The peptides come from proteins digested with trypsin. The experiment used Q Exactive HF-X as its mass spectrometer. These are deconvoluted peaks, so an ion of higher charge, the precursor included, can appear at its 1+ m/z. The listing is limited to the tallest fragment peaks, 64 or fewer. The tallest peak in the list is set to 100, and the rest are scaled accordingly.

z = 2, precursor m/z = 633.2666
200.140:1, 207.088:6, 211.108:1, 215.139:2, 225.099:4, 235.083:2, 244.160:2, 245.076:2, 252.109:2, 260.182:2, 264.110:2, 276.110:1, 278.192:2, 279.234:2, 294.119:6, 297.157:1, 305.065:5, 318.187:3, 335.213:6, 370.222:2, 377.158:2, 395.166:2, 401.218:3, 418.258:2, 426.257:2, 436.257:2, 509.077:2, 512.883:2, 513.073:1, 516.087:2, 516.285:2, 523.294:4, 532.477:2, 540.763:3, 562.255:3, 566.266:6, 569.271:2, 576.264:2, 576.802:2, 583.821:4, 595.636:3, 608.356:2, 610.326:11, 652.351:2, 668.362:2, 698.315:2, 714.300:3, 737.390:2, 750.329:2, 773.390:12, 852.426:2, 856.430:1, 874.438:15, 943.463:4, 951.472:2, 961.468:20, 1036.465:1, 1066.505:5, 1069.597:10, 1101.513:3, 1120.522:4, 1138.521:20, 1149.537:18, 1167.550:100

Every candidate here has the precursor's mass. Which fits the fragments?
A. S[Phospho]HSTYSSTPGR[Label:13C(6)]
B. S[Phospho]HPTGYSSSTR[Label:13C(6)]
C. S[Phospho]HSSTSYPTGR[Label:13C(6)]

A.

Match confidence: 95%
Also possible: SHS[Phospho]TYSSTPGR[Label:13C(6)] (prob. 5%)
Peak identities for the leading candidate: 207.088 [b2-H3PO4] | 294.119 [b3-H3PO4] | 297.157 [y6-NH3 2+] | 305.065 [b2] | 318.187 [y3-NH3] | 335.213 [y3] | 395.166 [b4-H3PO4] | 436.257 [y4] | 523.294 [y5] | 540.763 [y10-H2O 2+] | 610.326 [y6] | 773.390 [y7] | 856.430 [y8-H2O] | 874.438 [y8] | 943.463 [y9-H2O] | 961.468 [y9]